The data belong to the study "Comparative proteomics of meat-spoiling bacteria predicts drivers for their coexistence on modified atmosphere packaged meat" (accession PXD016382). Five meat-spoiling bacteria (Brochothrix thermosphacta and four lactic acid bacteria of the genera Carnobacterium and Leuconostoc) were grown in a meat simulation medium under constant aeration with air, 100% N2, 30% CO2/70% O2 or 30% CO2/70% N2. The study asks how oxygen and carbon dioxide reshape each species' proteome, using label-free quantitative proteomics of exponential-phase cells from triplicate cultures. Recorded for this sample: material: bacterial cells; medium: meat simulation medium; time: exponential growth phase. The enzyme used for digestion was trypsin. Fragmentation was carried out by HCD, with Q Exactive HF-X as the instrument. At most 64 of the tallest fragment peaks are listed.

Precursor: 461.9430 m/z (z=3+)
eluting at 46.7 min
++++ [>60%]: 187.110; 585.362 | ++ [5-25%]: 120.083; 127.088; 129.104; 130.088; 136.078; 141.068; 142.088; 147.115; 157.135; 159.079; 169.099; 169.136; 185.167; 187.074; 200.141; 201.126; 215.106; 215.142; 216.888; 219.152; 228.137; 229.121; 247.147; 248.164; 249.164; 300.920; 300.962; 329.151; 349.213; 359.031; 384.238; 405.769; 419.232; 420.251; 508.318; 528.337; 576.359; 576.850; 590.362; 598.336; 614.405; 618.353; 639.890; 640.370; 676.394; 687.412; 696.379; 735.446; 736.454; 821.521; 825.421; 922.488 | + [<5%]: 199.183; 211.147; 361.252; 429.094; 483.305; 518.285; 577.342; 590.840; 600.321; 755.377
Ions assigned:
y1-H2O+	129.104
y1-NH3+	130.088
y1+	147.115
a2+	187.110
int NI-CO	200.141
b2+	215.106
int NI	228.137
y2+	248.164
b3+	329.151
y3+	349.213
int NIR	384.238
y4+	420.251
y10++	528.337
y11-H2O++	576.359
y11-NH3++	576.850
y11++	585.362
y6+	590.362
b5+	598.336
y7+	687.412
Peptide matches:
  DVNIRVPGLATTK - near certain, 99%
PTMs: none; Chemical formula: C60H106N18O19; Theoretical neutral mass: 1382.7882 Da; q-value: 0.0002; Protein: Daptomycin-sensing surface protein LiaX (liaX, A0AAW9JQL8); Location: 248-260; Species: Carnobacterium maltaromaticum; Precursor neutral mass: 1382.807 Da; Residues whose order the peaks leave open: D1-V2, I4-R5, G8-L9